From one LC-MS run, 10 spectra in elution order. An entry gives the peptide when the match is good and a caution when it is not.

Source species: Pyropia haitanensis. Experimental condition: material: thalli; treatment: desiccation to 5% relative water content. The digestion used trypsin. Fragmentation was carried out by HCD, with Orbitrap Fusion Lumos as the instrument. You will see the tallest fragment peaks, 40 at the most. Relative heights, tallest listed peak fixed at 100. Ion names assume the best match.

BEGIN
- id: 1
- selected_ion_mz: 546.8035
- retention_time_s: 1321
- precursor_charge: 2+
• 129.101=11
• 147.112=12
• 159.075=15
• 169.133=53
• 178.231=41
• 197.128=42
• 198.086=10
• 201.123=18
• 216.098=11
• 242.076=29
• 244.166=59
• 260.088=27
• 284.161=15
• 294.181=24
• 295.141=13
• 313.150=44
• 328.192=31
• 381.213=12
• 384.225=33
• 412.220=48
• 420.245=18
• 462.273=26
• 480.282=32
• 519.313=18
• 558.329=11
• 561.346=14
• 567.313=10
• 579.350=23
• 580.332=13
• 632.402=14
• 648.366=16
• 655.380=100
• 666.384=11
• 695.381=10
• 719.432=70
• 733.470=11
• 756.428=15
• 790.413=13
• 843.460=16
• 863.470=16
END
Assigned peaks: y1-H2O 129.101 | y1 147.112 | y2-NH3 201.123 | b3-H2O 242.076 | b3 260.088 | y4 420.245 | y5 519.313 | y6 632.402 | y7 719.432
Peptide call: GSDISIVTTAK with an M+1 precursor 99%

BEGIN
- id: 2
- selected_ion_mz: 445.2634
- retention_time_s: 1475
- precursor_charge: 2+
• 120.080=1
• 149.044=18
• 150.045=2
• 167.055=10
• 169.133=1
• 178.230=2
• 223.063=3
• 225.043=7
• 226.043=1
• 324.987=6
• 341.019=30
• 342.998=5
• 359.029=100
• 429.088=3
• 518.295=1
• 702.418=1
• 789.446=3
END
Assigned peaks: y4 518.295 | y6 702.418 | y7 789.446
Peptide call: VSALTELR with an M+1 precursor 85%; else something else 15%

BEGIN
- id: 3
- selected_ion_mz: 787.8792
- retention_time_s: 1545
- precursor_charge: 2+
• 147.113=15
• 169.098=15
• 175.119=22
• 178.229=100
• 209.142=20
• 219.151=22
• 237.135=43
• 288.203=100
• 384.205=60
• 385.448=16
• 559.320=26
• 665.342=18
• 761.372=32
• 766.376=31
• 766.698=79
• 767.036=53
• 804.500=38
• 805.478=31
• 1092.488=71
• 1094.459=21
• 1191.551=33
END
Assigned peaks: y1 175.119 | int. VH-CO 209.142 | a2 219.151 | int. VH 237.135 | y2 288.203 | b3 384.205 | y5 559.320 | y7 761.372 | y10 1092.488 | y11 1191.551
Peptide call: FVHVTDDSN[Deamidated]GVDLR 90%

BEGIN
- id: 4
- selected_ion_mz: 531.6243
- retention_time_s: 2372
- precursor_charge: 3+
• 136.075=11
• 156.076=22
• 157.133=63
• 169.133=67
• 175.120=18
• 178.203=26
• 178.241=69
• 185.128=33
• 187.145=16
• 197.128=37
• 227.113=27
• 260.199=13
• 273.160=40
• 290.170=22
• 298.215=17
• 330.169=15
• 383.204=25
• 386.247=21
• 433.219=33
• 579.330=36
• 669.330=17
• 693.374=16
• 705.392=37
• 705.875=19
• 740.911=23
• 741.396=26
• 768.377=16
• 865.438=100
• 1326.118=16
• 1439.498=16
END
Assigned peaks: y1 156.076 | a2 157.133 | b2 185.128 | y2 227.113 | y6++ 290.170 | b3 298.215 | y4 383.204 | y6 579.330 | y7 693.374
Peptide call: AIIVNNFQNPVGVAH 99%

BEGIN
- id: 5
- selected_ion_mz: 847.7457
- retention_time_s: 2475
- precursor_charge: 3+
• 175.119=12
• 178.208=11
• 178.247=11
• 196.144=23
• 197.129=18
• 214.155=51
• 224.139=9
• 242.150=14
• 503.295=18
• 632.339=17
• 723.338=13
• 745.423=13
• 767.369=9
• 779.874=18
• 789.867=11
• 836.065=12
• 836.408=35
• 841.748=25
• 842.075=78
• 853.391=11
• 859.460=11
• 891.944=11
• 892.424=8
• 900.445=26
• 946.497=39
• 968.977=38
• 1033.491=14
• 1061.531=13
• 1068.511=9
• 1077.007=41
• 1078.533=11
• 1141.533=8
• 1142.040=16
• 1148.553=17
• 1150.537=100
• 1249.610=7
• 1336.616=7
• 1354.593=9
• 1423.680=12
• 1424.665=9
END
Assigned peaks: none
Peptide call: none found

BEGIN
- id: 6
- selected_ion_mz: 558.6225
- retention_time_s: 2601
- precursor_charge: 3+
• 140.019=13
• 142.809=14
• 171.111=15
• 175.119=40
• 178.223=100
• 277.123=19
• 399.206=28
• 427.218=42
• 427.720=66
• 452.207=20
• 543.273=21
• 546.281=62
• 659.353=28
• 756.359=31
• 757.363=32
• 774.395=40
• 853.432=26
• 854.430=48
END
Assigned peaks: b2 171.111 | y1 175.119 | y3 399.206 | y4 546.281 | y5 659.353 | y6-NH3 757.363 | y6 774.395
Peptide call: LGPGQM[Oxidation]ISVDIFSHR with an M+1 precursor 90%

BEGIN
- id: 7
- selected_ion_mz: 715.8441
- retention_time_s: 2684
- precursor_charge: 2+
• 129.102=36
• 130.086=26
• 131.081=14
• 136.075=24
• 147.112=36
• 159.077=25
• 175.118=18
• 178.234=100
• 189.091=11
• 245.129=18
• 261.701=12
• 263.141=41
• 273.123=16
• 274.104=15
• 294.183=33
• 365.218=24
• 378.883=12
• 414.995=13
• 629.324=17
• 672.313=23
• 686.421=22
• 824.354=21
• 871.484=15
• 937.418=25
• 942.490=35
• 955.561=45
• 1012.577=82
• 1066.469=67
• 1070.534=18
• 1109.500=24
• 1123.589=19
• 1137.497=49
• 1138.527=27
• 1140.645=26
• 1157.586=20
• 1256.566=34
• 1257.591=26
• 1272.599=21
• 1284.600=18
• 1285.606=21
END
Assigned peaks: y1-H2O 129.102 | y1-NH3 130.086 | a2 131.081 | y1 147.112 | b2 159.077 | b3 274.104 | y2 294.183 | y3 365.218 | b8 824.354 | b9 937.418 | y8 942.490 | b10 1066.469 | y9 1070.534 | b11 1137.497 | y10 1157.586 | y11 1272.599
Peptide call: SADSQAEILEAFK with a sodium ion in place of a proton (+21.982 Da) (unlocalised) 90%

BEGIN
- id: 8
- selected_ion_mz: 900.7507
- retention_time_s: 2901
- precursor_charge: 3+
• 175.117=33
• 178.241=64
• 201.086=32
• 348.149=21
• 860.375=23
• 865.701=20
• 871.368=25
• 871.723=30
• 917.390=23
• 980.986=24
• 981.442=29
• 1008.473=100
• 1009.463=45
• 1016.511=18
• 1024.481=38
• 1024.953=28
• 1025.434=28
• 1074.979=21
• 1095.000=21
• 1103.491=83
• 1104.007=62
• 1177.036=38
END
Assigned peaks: y1 175.117 | b2 201.086 | b3 348.149 | y15++ 860.375 | b10 981.442 | y19++ 1024.481 | y20++ 1074.979 | y21-NH3++ 1095.000 | y21++ 1103.491 | y22++ 1177.036
Peptide call: AEFFGTSGAITVNNNFPNTATYADR and a sodium ion in place of a proton (+21.982 Da), position not fixed by the fragments 40%; else something else 60%

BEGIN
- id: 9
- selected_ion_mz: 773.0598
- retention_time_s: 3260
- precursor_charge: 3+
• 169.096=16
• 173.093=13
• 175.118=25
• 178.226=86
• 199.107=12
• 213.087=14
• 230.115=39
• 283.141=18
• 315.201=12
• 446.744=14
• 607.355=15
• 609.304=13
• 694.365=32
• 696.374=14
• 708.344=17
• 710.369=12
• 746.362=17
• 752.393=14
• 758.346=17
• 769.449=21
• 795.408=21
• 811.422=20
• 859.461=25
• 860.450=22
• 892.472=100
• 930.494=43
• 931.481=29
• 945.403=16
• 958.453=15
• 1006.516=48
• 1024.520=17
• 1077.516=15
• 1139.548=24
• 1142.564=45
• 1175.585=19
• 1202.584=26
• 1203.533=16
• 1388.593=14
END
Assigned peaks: int. AP 169.096 | y1 175.118 | int. PT 199.107 | int. PD 213.087 | int. PAN 283.141 | y7++ 446.744 | b5 609.304 | y5 694.365 | b6 746.362 | y6 795.408 | b7 859.461 | y7 892.472 | b8 930.494 | y8 1006.516 | b10 1142.564
Peptide call: FSQVFHLAPDPANPTSFWVR with an M+1 precursor 99%

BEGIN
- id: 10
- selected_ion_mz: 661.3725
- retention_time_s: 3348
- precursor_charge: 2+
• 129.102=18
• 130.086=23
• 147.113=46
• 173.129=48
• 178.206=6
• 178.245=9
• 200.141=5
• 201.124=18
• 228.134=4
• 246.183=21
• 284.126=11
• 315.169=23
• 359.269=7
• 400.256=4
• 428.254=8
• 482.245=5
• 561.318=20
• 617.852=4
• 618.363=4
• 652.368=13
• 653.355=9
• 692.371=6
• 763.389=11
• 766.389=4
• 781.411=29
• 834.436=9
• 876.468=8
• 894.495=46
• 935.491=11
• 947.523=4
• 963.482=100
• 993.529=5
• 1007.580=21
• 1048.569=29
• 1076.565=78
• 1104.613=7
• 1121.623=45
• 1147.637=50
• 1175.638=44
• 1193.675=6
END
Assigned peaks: y1-H2O 129.102 | y1-NH3 130.086 | y1 147.113 | a2 173.129 | int. LN-CO 200.141 | b2 201.124 | int. LN 228.134 | y2 246.183 | b3 315.169 | y3 359.269 | a4 400.256 | b4 428.254 | y10++ 561.318 | y11++ 617.852 | precursor-H2O++ 652.368 | b6 692.371 | b7 763.389 | y7 781.411 | b8 834.436 | y8 894.495 | a9 935.491 | b9 963.482 | y9 1007.580 | a10 1048.569 | b10 1076.565 | y10-NH3 1104.613 | y10 1121.623 | a11 1147.637 | b11 1175.638
Peptide call: SLNLLEAAELVK, carrying a sodium ion in place of a proton (+21.982 Da) at an undetermined site 90%